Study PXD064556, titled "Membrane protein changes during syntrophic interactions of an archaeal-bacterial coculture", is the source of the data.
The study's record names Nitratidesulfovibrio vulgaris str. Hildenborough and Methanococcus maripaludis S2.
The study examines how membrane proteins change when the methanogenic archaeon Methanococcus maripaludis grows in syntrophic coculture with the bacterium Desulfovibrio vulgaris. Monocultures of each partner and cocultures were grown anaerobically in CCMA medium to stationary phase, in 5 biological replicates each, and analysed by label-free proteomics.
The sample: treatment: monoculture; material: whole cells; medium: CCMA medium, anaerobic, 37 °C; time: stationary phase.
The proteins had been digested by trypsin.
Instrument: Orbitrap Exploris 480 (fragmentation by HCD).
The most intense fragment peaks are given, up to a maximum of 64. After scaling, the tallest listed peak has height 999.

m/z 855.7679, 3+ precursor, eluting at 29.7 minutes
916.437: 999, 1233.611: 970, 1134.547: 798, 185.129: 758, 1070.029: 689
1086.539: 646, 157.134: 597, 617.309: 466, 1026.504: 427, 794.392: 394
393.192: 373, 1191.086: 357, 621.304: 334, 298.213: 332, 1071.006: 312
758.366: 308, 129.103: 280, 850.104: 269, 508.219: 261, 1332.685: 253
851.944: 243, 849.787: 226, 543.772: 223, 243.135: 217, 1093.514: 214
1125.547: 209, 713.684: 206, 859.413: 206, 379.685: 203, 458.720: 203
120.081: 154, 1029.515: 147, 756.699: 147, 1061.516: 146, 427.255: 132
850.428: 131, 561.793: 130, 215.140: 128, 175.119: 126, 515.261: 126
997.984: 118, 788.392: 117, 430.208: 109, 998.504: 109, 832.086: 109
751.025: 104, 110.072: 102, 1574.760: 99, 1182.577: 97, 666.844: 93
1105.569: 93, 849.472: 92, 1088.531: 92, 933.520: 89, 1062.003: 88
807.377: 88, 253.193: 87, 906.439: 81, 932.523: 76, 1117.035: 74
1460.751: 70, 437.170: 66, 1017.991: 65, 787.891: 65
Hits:
1. ALIESGYEKNQVFGLGTHLDSMR | 99%
Molecular formula: C112H177N31O36S
Theoretical neutral mass: 2564.2693 Da
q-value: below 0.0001
Source protein: Malate dehydrogenase (mdh, Q6LZI3)
Protein positions: 132-154
Organism: Methanococcus maripaludis
Measured neutral mass: 2564.282 Da
Residues the ladder does not order: Y7-E8, S21-M22
Annotation:
mz,ion
175.119,y1
393.192,y3
508.219,y4
621.304,y5
758.366,y6
379.685,y6++
859.413,y7
430.208,y7++
916.437,y8
458.720,y8++
1029.515,y9
515.261,y9++
1086.539,y10
543.772,y10++
1460.751,y13
1574.760,y14
787.891,y14++
851.944,y15++
997.984,y17++
1026.504,y18++
1070.029,y19++
1134.547,y20++
756.699,y20+++
1191.086,y21++
794.392,y21+++
832.086,y22+++
185.129,b2
298.213,b3
427.255,b4
1233.611,b11
617.309,b11++
1332.685,b12
666.844,b12++
1017.991,y18-NH3++
1061.516,y19-NH3++
1125.547,y20-H2O++
1182.577,y21-NH3++
1088.531,b10-NH3
157.134,a2
215.140,int(IE-CO)
243.135,int(IE)
437.170,int(ESGY)
110.072,Imm-H
120.081,Imm-F
788.392,y14++ 13C